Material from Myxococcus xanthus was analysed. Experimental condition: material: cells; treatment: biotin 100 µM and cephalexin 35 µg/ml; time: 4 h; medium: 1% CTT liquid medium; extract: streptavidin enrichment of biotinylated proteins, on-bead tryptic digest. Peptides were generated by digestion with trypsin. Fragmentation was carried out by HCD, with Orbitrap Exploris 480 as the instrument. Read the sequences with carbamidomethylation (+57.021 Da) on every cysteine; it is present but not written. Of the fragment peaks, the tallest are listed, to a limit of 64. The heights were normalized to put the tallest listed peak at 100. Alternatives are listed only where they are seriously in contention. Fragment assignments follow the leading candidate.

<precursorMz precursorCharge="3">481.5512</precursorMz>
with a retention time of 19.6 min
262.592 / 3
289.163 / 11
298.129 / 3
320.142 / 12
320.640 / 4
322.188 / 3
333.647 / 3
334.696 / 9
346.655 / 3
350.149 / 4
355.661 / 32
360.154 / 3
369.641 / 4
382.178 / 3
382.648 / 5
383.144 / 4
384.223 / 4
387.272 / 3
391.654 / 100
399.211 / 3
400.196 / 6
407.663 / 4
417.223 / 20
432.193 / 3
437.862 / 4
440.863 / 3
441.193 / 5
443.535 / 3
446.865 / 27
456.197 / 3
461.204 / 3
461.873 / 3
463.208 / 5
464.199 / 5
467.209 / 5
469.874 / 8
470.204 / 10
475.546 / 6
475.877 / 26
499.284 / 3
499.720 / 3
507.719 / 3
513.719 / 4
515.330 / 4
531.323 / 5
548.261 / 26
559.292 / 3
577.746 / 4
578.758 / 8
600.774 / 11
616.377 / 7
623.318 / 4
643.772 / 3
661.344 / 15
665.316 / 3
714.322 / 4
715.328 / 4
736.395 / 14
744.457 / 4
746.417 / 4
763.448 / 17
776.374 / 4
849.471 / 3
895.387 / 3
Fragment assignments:
| m/z | ion |
|---|---|
| 289.163 | y3 +GGR |
| 417.223 | y4 +Q |
| 548.261 | y5 +M |
| 661.344 | y6 +I |
| 407.663 | y7^2 +D[Cation:Ca] |
| 507.719 | y9^2 +TV |
| 600.774 | y11^2 +SV |
| 443.535 | y12^3 +Q |
| 895.387 | b8 |
| 399.211 | y4-H2O |
| 400.196 | y4-NH3 |
| 475.546 | prec-H2O^3 |
| 475.877 | prec-NH3^3 |
First choice: NQSVTVDIMQGGR with a calcium ion in place of two protons (+37.947 Da) (unlocalised)
Confidence: fairly high
Protein: diguanylate cyclase (HNV28_36875, A0A7Y4IR32)
Protein positions: 701-713
Neutral mass: 1441.632 Da